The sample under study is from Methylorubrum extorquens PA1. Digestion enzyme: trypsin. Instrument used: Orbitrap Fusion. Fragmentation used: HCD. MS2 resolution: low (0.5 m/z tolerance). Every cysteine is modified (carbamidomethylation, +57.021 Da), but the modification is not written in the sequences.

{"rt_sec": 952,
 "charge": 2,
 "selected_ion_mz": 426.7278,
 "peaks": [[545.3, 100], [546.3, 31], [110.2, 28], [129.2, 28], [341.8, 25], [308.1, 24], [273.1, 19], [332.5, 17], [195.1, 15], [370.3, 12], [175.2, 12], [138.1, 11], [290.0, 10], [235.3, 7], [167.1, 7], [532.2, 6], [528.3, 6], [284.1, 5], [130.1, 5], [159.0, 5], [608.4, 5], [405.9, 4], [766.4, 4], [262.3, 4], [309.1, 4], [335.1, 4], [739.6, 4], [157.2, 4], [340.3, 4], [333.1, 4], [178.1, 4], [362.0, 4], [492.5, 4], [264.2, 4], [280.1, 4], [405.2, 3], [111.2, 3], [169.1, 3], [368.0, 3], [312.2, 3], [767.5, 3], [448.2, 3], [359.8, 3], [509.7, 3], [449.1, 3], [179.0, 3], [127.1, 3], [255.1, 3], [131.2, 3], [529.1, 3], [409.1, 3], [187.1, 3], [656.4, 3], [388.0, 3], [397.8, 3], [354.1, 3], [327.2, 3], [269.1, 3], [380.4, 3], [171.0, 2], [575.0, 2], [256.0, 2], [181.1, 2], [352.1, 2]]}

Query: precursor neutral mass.
The neutral mass is 851.441 Da, from (m/z − 1.00728) × 2.

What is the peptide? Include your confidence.
IGHPWSR (99%)

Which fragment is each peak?
110.2 -> Imm-H, 159.0 -> Imm-W, 171.0 -> b2, 175.2 -> y1, 262.3 -> y2, 273.1 -> y4(2+), 290.0 -> b3-H2O, 308.1 -> b3, 341.8 -> y5(2+), 370.3 -> y6(2+), 405.2 -> b4, 448.2 -> y3, 528.3 -> y4-NH3, 529.1 -> y4-NH3 M+1, 545.3 -> y4, 546.3 -> y4 M+1

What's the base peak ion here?
At m/z 545.3: y4, corresponding to the last 4 residues (PWSR), charge 1+.

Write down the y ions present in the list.
y1, y2, y3, y4, y5 and y6.

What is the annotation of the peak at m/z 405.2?
Identity of m/z 405.2: b4 - the first 4 residues (IGHP), charge 1+.